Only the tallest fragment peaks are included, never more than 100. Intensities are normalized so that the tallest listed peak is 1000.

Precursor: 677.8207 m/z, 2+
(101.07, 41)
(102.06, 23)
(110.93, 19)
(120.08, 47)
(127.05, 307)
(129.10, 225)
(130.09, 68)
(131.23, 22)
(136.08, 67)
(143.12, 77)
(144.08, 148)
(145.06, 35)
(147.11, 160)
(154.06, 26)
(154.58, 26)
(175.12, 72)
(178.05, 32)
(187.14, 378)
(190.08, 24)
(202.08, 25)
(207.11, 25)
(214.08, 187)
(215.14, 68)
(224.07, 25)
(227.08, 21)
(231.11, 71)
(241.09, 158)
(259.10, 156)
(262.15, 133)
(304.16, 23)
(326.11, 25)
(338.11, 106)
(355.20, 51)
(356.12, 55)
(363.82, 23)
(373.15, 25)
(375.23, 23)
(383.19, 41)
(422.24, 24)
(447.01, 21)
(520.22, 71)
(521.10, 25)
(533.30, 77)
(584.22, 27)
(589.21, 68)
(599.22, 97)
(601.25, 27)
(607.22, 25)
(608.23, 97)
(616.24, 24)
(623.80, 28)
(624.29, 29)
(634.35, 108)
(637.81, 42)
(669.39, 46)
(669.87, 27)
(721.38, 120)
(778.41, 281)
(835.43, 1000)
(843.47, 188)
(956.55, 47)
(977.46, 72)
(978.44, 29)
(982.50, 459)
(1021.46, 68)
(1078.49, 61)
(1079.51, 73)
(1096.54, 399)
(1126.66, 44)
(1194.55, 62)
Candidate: (cam)-NSNFGGSTSAISR 70%
Precursor neutral mass: 1353.627 Da
What each peak is: {"y1": 175.12, "y2": 262.15, "y3": 375.23, "y5": 533.30, "y6": 634.35, "y7": 721.38, "y8": 778.41, "y9": 835.43, "y10": 982.50, "y11": 1096.54, "b2": 259.10, "b3": 373.15, "y11-NH3": 1079.51, "b2-H2O": 241.09, "b3-NH3": 356.12, "a1": 144.08, "a2": 231.11, "int GS-H2O": 127.05, "int GS": 145.06, "int SN": 202.08, "imm(F)": 120.08}

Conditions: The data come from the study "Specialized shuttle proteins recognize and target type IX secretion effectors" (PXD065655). Species: Flavobacterium johnsoniae. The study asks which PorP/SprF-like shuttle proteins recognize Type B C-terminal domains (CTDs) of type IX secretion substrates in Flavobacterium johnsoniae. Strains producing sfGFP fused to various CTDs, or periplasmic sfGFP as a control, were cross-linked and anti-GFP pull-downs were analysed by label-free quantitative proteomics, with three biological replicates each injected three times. The sample: strain: CJ1827 (streptomycin-resistant derivative of ATCC 17061); material: cell lysate; medium: Casitone Yeast Extract (CYE); extract: anti-GFP co-immunoprecipitation after DSSO cross-linking. Protease for the digest: trypsin. The peptides were measured on Q Exactive Plus. Processing: isotope clusters collapsed and converted to charge 1; other peaks left as measured.